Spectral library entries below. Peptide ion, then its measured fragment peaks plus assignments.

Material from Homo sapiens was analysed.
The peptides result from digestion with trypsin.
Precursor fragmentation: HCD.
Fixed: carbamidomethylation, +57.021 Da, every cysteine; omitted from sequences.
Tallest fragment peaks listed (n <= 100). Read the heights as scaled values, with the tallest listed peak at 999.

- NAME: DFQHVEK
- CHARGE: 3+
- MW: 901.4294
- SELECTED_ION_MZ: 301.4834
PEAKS
mz: 110.065 | rel: 12
mz: 110.072 | rel: 209 | assignment: imm(H)
mz: 120.081 | rel: 677 | assignment: imm(F)
mz: 123.116 | rel: 17
mz: 129.102 | rel: 458 | assignment: y1-H2O
mz: 130.065 | rel: 87
mz: 130.078 | rel: 16
mz: 130.086 | rel: 310 | assignment: y1-NH3
mz: 131.049 | rel: 65
mz: 147.113 | rel: 346 | assignment: y1
mz: 157.065 | rel: 15
mz: 158.060 | rel: 39
mz: 163.027 | rel: 11
mz: 165.102 | rel: 82
mz: 166.060 | rel: 20
mz: 172.076 | rel: 96
mz: 173.133 | rel: 20
mz: 175.086 | rel: 309
mz: 176.082 | rel: 29
mz: 182.060 | rel: 75
mz: 184.075 | rel: 24
mz: 188.115 | rel: 16 | assignment: y3^2
mz: 189.102 | rel: 24
mz: 189.582 | rel: 17
mz: 190.086 | rel: 31
mz: 192.649 | rel: 12
mz: 195.114 | rel: 14
mz: 200.053 | rel: 30
mz: 200.070 | rel: 353
mz: 201.124 | rel: 14 | assignment: internal VE-CO
mz: 203.082 | rel: 17
mz: 203.578 | rel: 15
mz: 204.075 | rel: 20
mz: 209.140 | rel: 95 | assignment: internal HV-CO
mz: 217.097 | rel: 125
mz: 218.082 | rel: 39
mz: 220.118 | rel: 83
mz: 221.103 | rel: 321
mz: 222.124 | rel: 23
mz: 226.154 | rel: 15
mz: 227.082 | rel: 23
mz: 229.119 | rel: 22 | assignment: internal VE
mz: 231.086 | rel: 14
mz: 235.108 | rel: 633 | assignment: a2
mz: 237.134 | rel: 136 | assignment: internal HV
mz: 239.116 | rel: 87
mz: 240.134 | rel: 145
mz: 241.097 | rel: 60
mz: 245.091 | rel: 73 | assignment: b2-H2O
mz: 248.114 | rel: 221
mz: 248.784 | rel: 19
mz: 249.098 | rel: 766
mz: 252.631 | rel: 119
mz: 253.114 | rel: 20
mz: 254.790 | rel: 211
mz: 256.645 | rel: 159 | assignment: y4^2
mz: 257.980 | rel: 16
mz: 258.145 | rel: 381 | assignment: y2-H2O
mz: 259.107 | rel: 27
mz: 260.794 | rel: 250
mz: 261.637 | rel: 34
mz: 263.141 | rel: 37 | assignment: y6^3
mz: 264.980 | rel: 16
mz: 266.125 | rel: 30 | assignment: internal QH
mz: 268.903 | rel: 14
mz: 269.092 | rel: 25
mz: 276.130 | rel: 20
mz: 276.156 | rel: 235 | assignment: y2
mz: 278.128 | rel: 17
mz: 283.049 | rel: 32
mz: 283.079 | rel: 18
mz: 284.128 | rel: 27
mz: 287.104 | rel: 18
mz: 289.804 | rel: 74
mz: 303.155 | rel: 37
mz: 311.669 | rel: 528 | assignment: y5-H2O^2
mz: 312.161 | rel: 999 | assignment: y5-NH3^2
mz: 319.070 | rel: 21
mz: 320.171 | rel: 92
mz: 347.182 | rel: 95
mz: 348.166 | rel: 406 | assignment: internal HVE-H2O
mz: 356.124 | rel: 23
mz: 365.192 | rel: 18 | assignment: internal QHV
mz: 366.178 | rel: 36 | assignment: internal HVE
mz: 375.222 | rel: 226 | assignment: y3
mz: 376.690 | rel: 91
mz: 378.156 | rel: 69
mz: 385.204 | rel: 18 | assignment: y6-H2O^2
mz: 394.209 | rel: 103 | assignment: y6^2
mz: 404.686 | rel: 22
mz: 406.151 | rel: 65
mz: 413.193 | rel: 80 | assignment: internal FQH
mz: 437.764 | rel: 21
mz: 476.222 | rel: 139
mz: 477.211 | rel: 123
mz: 493.185 | rel: 21
mz: 495.222 | rel: 70
mz: 512.282 | rel: 169 | assignment: y4
mz: 623.319 | rel: 74 | assignment: y5-NH3
mz: 640.338 | rel: 18 | assignment: y5
$$$$
Confidence: 99%

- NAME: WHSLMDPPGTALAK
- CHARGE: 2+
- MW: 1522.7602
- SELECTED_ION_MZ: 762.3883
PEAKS
mz: 110.071 | rel: 209 | assignment: imm(H)
mz: 120.081 | rel: 222
mz: 129.102 | rel: 217 | assignment: y1-H2O
mz: 130.065 | rel: 65
mz: 130.086 | rel: 76 | assignment: y1-NH3
mz: 131.118 | rel: 114
mz: 133.043 | rel: 26
mz: 136.075 | rel: 128
mz: 147.112 | rel: 190 | assignment: y1
mz: 157.133 | rel: 24
mz: 159.091 | rel: 126 | assignment: imm(W)
mz: 166.061 | rel: 100
mz: 173.128 | rel: 28
mz: 175.119 | rel: 26
mz: 191.117 | rel: 93
mz: 195.088 | rel: 37
mz: 201.123 | rel: 76 | assignment: y2-NH3
mz: 208.097 | rel: 21
mz: 214.155 | rel: 26
mz: 215.139 | rel: 31
mz: 217.081 | rel: 81
mz: 218.059 | rel: 21
mz: 218.150 | rel: 79 | assignment: y2
mz: 219.112 | rel: 81
mz: 224.118 | rel: 95
mz: 225.098 | rel: 66 | assignment: internal HS
mz: 225.123 | rel: 102
mz: 228.134 | rel: 21
mz: 229.116 | rel: 26
mz: 235.107 | rel: 38
mz: 242.150 | rel: 225
mz: 243.133 | rel: 30
mz: 251.150 | rel: 29
mz: 258.109 | rel: 29
mz: 258.144 | rel: 35
mz: 279.124 | rel: 22
mz: 296.152 | rel: 28 | assignment: a2
mz: 307.118 | rel: 173
mz: 313.188 | rel: 72
mz: 324.145 | rel: 793 | assignment: b2
mz: 330.164 | rel: 30
mz: 331.233 | rel: 66 | assignment: y3
mz: 334.177 | rel: 21
mz: 358.160 | rel: 70
mz: 371.193 | rel: 78
mz: 393.165 | rel: 33 | assignment: b3-H2O
mz: 407.158 | rel: 21
mz: 411.176 | rel: 115 | assignment: b3
mz: 417.175 | rel: 75
mz: 435.189 | rel: 27
mz: 471.247 | rel: 25
mz: 486.292 | rel: 91 | assignment: y5-NH3
mz: 503.246 | rel: 27
mz: 506.247 | rel: 56 | assignment: b4-H2O
mz: 524.266 | rel: 24 | assignment: b4
mz: 535.229 | rel: 20
mz: 566.238 | rel: 22
mz: 577.769 | rel: 22
mz: 584.249 | rel: 33
mz: 588.268 | rel: 30 | assignment: b11-H2O^2
mz: 608.339 | rel: 36
mz: 624.317 | rel: 20
mz: 626.352 | rel: 62
mz: 631.278 | rel: 21
mz: 649.273 | rel: 27
mz: 655.296 | rel: 22 | assignment: b5
mz: 657.395 | rel: 57 | assignment: y7
mz: 669.347 | rel: 123 | assignment: y13^2
mz: 677.309 | rel: 75
mz: 690.314 | rel: 22
mz: 714.302 | rel: 27
mz: 736.438 | rel: 30 | assignment: y8-H2O
mz: 752.312 | rel: 39 | assignment: b6-H2O
mz: 753.395 | rel: 36
mz: 753.875 | rel: 143 | assignment: precursor-NH3^2
mz: 754.447 | rel: 999 | assignment: y8
mz: 770.328 | rel: 187 | assignment: b6
mz: 790.390 | rel: 22
mz: 847.414 | rel: 139
mz: 869.468 | rel: 24 | assignment: y9
mz: 870.460 | rel: 21
mz: 927.516 | rel: 31
mz: 954.473 | rel: 90
mz: 957.445 | rel: 28
mz: 958.433 | rel: 76
mz: 975.467 | rel: 33
mz: 984.479 | rel: 29
mz: 996.496 | rel: 86
mz: 1000.511 | rel: 36 | assignment: y10
mz: 1002.508 | rel: 25
mz: 1005.488 | rel: 29
mz: 1055.414 | rel: 155
mz: 1056.443 | rel: 59
mz: 1114.598 | rel: 26
mz: 1123.497 | rel: 24
mz: 1200.630 | rel: 199 | assignment: y12
mz: 1201.611 | rel: 109
mz: 1283.533 | rel: 69
mz: 1284.518 | rel: 38
mz: 1496.680 | rel: 28
$$$$
Confidence: 99%

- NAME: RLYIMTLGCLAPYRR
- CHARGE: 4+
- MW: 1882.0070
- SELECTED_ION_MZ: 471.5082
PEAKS
mz: 100.076 | rel: 19
mz: 101.071 | rel: 21
mz: 104.047 | rel: 16
mz: 104.053 | rel: 339 | assignment: imm(M)
mz: 110.072 | rel: 27
mz: 115.050 | rel: 21
mz: 119.049 | rel: 23
mz: 120.081 | rel: 110
mz: 123.117 | rel: 67
mz: 129.103 | rel: 60
mz: 130.066 | rel: 18
mz: 133.044 | rel: 60 | assignment: imm(C(cam))
mz: 135.081 | rel: 32
mz: 136.076 | rel: 101 | assignment: imm(Y)
mz: 140.143 | rel: 58
mz: 143.118 | rel: 58
mz: 147.113 | rel: 31
mz: 165.076 | rel: 18
mz: 169.134 | rel: 21
mz: 173.130 | rel: 25
mz: 175.119 | rel: 116 | assignment: y1
mz: 187.107 | rel: 16
mz: 187.144 | rel: 98 | assignment: internal TL-CO
mz: 202.108 | rel: 28
mz: 215.139 | rel: 28 | assignment: internal TL
mz: 218.059 | rel: 58 | assignment: internal GC
mz: 227.102 | rel: 16
mz: 240.135 | rel: 22
mz: 244.166 | rel: 122
mz: 246.128 | rel: 77 | assignment: internal CL-CO
mz: 258.056 | rel: 17
mz: 270.192 | rel: 32 | assignment: b2
mz: 274.121 | rel: 91 | assignment: internal CL
mz: 296.171 | rel: 20 | assignment: y4^2
mz: 296.673 | rel: 22
mz: 311.209 | rel: 17
mz: 331.145 | rel: 50 | assignment: internal LGC
mz: 340.096 | rel: 16
mz: 341.218 | rel: 355
mz: 356.231 | rel: 22
mz: 364.739 | rel: 21
mz: 366.951 | rel: 17
mz: 369.204 | rel: 21 | assignment: y9^3
mz: 380.713 | rel: 21 | assignment: b6-H2O^2
mz: 381.801 | rel: 24
mz: 388.233 | rel: 92 | assignment: y6^2
mz: 389.149 | rel: 55
mz: 398.879 | rel: 87
mz: 399.129 | rel: 105
mz: 405.263 | rel: 63 | assignment: a3
mz: 423.255 | rel: 140
mz: 428.979 | rel: 18
mz: 433.256 | rel: 306 | assignment: b3
mz: 438.780 | rel: 88
mz: 443.840 | rel: 19
mz: 444.002 | rel: 26
mz: 448.083 | rel: 21
mz: 451.254 | rel: 31
mz: 453.823 | rel: 21
mz: 454.303 | rel: 56
mz: 456.791 | rel: 64
mz: 456.976 | rel: 20
mz: 467.008 | rel: 145 | assignment: precursor-H2O^4
mz: 467.257 | rel: 197 | assignment: precursor-NH3^4
mz: 468.247 | rel: 101 | assignment: y7^2
mz: 485.124 | rel: 65
mz: 488.216 | rel: 52
mz: 489.807 | rel: 18
mz: 496.759 | rel: 999 | assignment: y8^2
mz: 501.316 | rel: 21
mz: 502.234 | rel: 51
mz: 502.368 | rel: 22
mz: 518.349 | rel: 243 | assignment: a4
mz: 545.511 | rel: 16
mz: 546.340 | rel: 637 | assignment: b4
mz: 553.302 | rel: 511 | assignment: y9^2
mz: 574.308 | rel: 83 | assignment: y4-NH3
mz: 581.810 | rel: 21
mz: 591.337 | rel: 70 | assignment: y4
mz: 601.300 | rel: 73
mz: 603.825 | rel: 720 | assignment: y10^2
mz: 604.739 | rel: 20
mz: 605.322 | rel: 65
mz: 608.816 | rel: 24
mz: 645.345 | rel: 62 | assignment: y5-NH3
mz: 649.384 | rel: 54 | assignment: a5
mz: 658.367 | rel: 24
mz: 660.334 | rel: 103 | assignment: y11-H2O^2
mz: 662.368 | rel: 22 | assignment: y5
mz: 669.348 | rel: 182 | assignment: y11^2
mz: 677.379 | rel: 242 | assignment: b5
mz: 696.440 | rel: 64
mz: 714.390 | rel: 20
mz: 734.400 | rel: 25
mz: 750.438 | rel: 21 | assignment: a6
mz: 760.412 | rel: 120 | assignment: b6-H2O
mz: 778.426 | rel: 121 | assignment: b6
mz: 975.481 | rel: 26 | assignment: y8-NH3
mz: 1024.627 | rel: 18
mz: 1564.579 | rel: 17
$$$$
Confidence: 99%